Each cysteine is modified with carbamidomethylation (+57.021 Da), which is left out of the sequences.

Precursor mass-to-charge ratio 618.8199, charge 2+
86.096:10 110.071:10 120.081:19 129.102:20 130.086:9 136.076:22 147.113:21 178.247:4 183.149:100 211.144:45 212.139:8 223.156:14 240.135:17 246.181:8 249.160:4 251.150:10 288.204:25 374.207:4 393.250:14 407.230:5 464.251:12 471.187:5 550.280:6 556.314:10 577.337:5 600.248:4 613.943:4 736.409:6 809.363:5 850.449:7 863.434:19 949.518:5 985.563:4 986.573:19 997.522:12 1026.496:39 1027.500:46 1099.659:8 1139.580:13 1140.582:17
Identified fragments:
147.113: y_1
246.181: y_2
393.250: y_3
556.314: y_4
863.434: y_7
1026.496: y_8
1139.580: y_9
211.144: b_2
374.207: b_3
129.102: y_1-H2O
130.086: y_1-NH3
183.149: a_2
471.187: internal-YGSY
86.096: immonium L/I
120.081: immonium F
136.076: immonium Y
1027.500: y_8 M+1
1140.582: y_9 M+1
Potential peptides:
1. PLYGSYYFVK (99%)
Molecular formula: C63H85N11O15; Mass error: +2.1 ppm; Intensity explained: 68%; Cleavages seen: 7 of 9; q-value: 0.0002; Neutral mass: 1235.625 Da; Residues the ladder does not order: G4-Y6

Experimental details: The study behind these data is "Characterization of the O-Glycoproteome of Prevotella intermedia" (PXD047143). Organism: Prevotella intermedia ATCC 25611 = DSM 20706. Experimental condition: strain: ATCC 25611. Digestion protease: trypsin. Instrument of acquisition: Orbitrap Fusion Lumos.